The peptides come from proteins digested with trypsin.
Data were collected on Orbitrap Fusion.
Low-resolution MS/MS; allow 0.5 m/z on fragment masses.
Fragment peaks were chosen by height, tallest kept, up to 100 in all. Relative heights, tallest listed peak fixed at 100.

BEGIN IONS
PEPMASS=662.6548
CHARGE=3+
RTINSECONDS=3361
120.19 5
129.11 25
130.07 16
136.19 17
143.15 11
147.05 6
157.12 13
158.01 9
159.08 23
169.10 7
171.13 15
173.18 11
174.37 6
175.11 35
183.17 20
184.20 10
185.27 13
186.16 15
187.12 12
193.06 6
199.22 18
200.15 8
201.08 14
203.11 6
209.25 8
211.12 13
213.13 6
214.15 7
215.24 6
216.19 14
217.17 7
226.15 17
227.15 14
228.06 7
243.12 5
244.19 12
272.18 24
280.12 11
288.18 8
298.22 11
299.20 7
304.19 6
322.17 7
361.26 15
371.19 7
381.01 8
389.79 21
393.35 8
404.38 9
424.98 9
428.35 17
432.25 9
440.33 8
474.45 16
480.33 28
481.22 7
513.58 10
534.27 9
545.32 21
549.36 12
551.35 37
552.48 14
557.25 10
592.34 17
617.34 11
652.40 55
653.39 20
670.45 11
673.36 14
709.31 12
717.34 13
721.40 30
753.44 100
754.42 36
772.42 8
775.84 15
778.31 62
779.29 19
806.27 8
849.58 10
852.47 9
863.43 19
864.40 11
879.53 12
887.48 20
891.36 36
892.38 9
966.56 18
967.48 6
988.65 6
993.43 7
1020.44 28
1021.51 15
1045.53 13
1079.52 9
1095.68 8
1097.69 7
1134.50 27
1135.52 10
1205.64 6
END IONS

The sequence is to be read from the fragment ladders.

The neutral mass calculated from the precursor m/z 662.6548 and charge 3+ is 1984.943 Da.

The y ladder begins at 19.018 (water plus a proton) and is read from the C-terminus:
y1 175.11: +156.09 = R
y2 322.17: +147.06 = F
y3 393.35: +71.18 = A
y4 480.33: +86.98 = S
y5 551.35: +71.02 = A
y6 652.40: +101.05 = T
y7 753.44: +101.04 = T
y8 852.47: +99.03 = V
y9 966.56: +114.09 = N
y10 1095.68: +129.12 = E
Intact peptide (MH+) less the final y ion: 890.27 = residues left unassigned

b ions: N-terminus first, starting mass one proton (1.007):
b? 592.34: +591.33 = residues left unassigned
b? 721.40: +129.06 = E
b? 778.31: +56.91 = G
b? 891.36: +113.05 = L/I
b? 1020.44: +129.08 = E
b? 1134.50: +114.06 = N

These singly charged ions give only part of the sequence: {591.33}EGLENVTTASAFR. L stands for leucine or isoleucine, which have the same mass.

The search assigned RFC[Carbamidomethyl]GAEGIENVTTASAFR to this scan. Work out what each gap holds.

The gap of 591.33 is RFC[Carbamidomethyl]GA, calculated 591.259.
Its calculated mass is 1984.943 Da, and the precursor gives 1984.943.

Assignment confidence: 0.99
What each peak is:
m/z 120.19: F immonium
m/z 129.11: a1+
m/z 157.12: y1-H2O+
m/z 175.11: y1+
m/z 322.17: y2+
m/z 361.26: b6++
m/z 389.79: b7++
m/z 393.35: y3+
m/z 480.33: y4+
m/z 481.22: y4+ isotope
m/z 534.27: y5-NH3+
m/z 551.35: y5+
m/z 552.48: y5+ isotope
m/z 592.34: b5+
m/z 617.34: b11++
m/z 652.40: y6+
m/z 653.39: y6+ isotope
m/z 721.40: b6+
m/z 753.44: y7+
m/z 754.42: y7+ isotope
m/z 778.31: b7+
m/z 779.29: b7+ isotope
m/z 852.47: y8+
m/z 863.43: a8+
m/z 891.36: b8+
m/z 892.38: b8+ isotope
m/z 966.56: y9+
m/z 967.48: y9+ isotope
m/z 1020.44: b9+
m/z 1021.51: b9+ isotope
m/z 1095.68: y10+
m/z 1134.50: b10+
m/z 1135.52: b10+ isotope